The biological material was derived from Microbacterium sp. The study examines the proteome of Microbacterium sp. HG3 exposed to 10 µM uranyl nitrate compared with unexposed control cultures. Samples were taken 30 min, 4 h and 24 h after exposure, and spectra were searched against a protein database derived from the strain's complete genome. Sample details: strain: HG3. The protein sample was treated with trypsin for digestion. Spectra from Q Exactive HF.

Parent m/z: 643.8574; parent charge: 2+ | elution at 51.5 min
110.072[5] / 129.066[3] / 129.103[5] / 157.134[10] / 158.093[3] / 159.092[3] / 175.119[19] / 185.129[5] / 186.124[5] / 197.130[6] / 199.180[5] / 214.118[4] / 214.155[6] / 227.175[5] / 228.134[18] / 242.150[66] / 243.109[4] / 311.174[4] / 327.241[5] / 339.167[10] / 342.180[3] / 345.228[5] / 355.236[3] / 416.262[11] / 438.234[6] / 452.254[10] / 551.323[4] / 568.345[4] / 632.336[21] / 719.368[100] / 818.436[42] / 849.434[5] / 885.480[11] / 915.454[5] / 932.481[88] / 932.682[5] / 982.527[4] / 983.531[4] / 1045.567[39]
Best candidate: GAILNVSSEAGLR (99%)
Modifications: none | Theoretical neutral mass: 1285.6990 Da | Error: +1.0 ppm | Intensity explained: 86% | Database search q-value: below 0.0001 | Order taken from the database: G1-A2, S8-E9, G11-L12
Ions assigned: 719.368: y7 | 932.481: y9 | 242.150: b3 | 818.436: y8 | 1045.567: y10 | 632.336: y6 | 175.119: y1 | 228.134: int LN | 416.262: y4 | 452.254: b5-NH3 | 157.134: int AI-CO | 214.155: a3 | 185.129: int AI | 345.228: y3 | 199.180: int IL-CO | 227.175: int IL | 186.124: int NV-CO | 327.241: a4 | 915.454: y9-NH3 | 568.345: b6 | 214.118: int NV | 551.323: b6-NH3 | 355.236: b4 | 129.066: b2 | 158.093: y1-NH3